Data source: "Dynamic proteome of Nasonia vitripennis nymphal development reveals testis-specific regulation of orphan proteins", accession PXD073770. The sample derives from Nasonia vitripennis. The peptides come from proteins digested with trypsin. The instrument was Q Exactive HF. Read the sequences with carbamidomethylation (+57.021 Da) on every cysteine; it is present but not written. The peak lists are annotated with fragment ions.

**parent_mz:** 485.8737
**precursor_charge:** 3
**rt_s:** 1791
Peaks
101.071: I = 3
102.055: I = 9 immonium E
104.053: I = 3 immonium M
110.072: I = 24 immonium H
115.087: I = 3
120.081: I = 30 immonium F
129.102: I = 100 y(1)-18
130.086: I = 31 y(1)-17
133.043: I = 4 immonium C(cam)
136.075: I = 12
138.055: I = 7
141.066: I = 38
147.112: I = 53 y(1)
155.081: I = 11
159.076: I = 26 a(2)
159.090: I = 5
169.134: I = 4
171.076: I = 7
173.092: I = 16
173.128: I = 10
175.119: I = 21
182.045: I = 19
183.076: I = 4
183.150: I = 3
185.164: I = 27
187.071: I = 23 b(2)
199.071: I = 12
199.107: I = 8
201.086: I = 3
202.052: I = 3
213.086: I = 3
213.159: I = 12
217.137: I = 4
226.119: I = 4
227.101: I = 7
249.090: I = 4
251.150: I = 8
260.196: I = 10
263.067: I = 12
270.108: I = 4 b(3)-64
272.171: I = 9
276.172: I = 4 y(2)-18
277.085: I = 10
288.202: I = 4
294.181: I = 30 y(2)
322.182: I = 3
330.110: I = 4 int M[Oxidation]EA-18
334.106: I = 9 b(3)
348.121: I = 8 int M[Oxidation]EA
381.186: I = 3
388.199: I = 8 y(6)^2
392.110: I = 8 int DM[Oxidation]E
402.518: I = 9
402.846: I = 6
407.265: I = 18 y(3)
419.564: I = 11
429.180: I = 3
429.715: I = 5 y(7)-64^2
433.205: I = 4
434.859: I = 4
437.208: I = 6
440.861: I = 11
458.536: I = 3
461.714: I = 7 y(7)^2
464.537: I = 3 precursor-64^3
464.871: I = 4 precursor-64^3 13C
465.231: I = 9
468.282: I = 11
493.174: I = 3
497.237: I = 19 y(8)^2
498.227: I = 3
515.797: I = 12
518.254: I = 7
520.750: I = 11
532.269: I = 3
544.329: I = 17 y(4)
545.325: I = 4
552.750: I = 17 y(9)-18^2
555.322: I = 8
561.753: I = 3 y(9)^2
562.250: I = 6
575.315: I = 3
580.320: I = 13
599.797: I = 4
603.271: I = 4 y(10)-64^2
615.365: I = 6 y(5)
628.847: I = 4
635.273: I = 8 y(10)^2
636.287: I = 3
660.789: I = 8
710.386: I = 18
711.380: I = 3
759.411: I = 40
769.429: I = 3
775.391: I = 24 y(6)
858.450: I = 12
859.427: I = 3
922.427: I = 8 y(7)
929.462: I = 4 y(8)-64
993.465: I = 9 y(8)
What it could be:
#1 ADM[Oxidation]EAM[Oxidation]CAHLFK (very high)
Precursor mass error: +0.0 ppm | Bond coverage: 10 of 11 | Observed mass: 1454.599 Da | Residues whose order the peaks leave open: A1-D2